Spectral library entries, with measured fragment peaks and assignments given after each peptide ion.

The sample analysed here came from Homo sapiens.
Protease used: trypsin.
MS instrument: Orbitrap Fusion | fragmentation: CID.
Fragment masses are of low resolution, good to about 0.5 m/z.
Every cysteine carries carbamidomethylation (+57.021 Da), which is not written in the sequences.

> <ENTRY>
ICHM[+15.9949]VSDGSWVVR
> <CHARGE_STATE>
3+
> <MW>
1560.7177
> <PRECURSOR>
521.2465
m/e	rel. int.	Ion
905.52	8	y8
818.45	14	y7
704.39	8	y6 iso1
703.45	18	y6
669.26	19
668.75	26
668.29	48
667.77	40
667.21	8
646.35	9	y5
615.37	7
611.65	21
600.05	48
599.38	35
595.69	8
595.21	8	b10++
581.24	9
560.36	11	y4 iso1
559.37	34	y4
554.44	11
515.80	56
515.24	85	parent-H2O+++
513.93	14
512.62	23
511.74	16
511.14	16
510.70	13
510.18	18
509.66	33
509.21	12
508.05	10
506.14	27
505.15	100
504.04	9
502.71	13
502.04	19
500.76	8
500.14	11
493.91	9
493.21	12
488.27	9
486.41	11
485.95	21
485.57	17
481.33	8
462.96	8
459.10	11	b8++
453.29	7	y8++
445.97	8
430.71	9
430.19	19	b7++
400.07	12
373.30	35	y3
372.71	14	b6++
315.17	12
301.05	8
284.13	10
283.07	50
282.07	23
281.10	35
280.22	10
274.21	15	y2 or b2
227.21	15
199.20	10
$$$$
Reliability: 99%